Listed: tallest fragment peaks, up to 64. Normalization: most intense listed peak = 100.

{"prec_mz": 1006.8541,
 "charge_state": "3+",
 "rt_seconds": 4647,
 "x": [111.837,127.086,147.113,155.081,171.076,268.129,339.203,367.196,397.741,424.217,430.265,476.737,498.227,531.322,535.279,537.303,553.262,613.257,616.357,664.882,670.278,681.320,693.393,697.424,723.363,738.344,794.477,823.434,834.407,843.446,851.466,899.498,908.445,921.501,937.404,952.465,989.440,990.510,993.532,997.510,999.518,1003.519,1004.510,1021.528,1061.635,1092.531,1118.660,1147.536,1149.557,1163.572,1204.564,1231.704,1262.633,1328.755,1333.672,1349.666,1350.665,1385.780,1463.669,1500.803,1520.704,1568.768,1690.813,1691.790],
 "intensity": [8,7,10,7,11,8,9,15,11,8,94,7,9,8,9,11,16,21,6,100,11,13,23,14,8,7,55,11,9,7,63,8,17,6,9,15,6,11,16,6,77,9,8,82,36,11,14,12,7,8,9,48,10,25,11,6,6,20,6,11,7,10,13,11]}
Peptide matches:
1. GIP(+15.99)GPVGEQGLP(+15.99)GAAGQDGPP(+15.99)GPLGPPGLP(+15.99)GLK [more likely than not, 65%]
2. other [less likely, 35%]
Annotation: 127.086 internal GP-CO; 147.113 y1; 155.081 internal GP; 171.076 internal P(+15.99)G; 268.129 internal P(+15.99)GP; 367.196 internal P(+15.99)GPV; 397.741 y8^2; 424.217 internal P(+15.99)GPVG; 430.265 y4; 498.227 internal P(+15.99)GAAGQ; 531.322 y11^2; 537.303 b6; 553.262 internal P(+15.99)GPVGE; 616.357 y13^2; 664.882 y14^2; 693.393 y15^2; 697.424 y7; 723.363 b8; 794.477 y8; 834.407 b9-NH3; 843.446 y18^2; 908.445 b10; 990.510 y22-H2O^2; 993.532 a11; 999.518 y22^2; 1003.519 b11-H2O; 1004.510 b11-NH3; 1021.528 b11; 1061.635 y11; 1118.660 y12; 1231.704 y13; 1262.633 b14; 1328.755 y14; 1333.672 b15; 1385.780 y15; 1500.803 y16; 1690.813 b19

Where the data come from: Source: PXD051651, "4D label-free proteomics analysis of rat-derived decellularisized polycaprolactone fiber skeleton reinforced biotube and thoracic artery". The specimen is from Rattus norvegicus. Conditions of this sample: material: decellularized polycaprolactone fiber reinforced biotube. The protein sample was treated with trypsin for digestion. MS/MS on Orbitrap Fusion, fragmentation by HCD.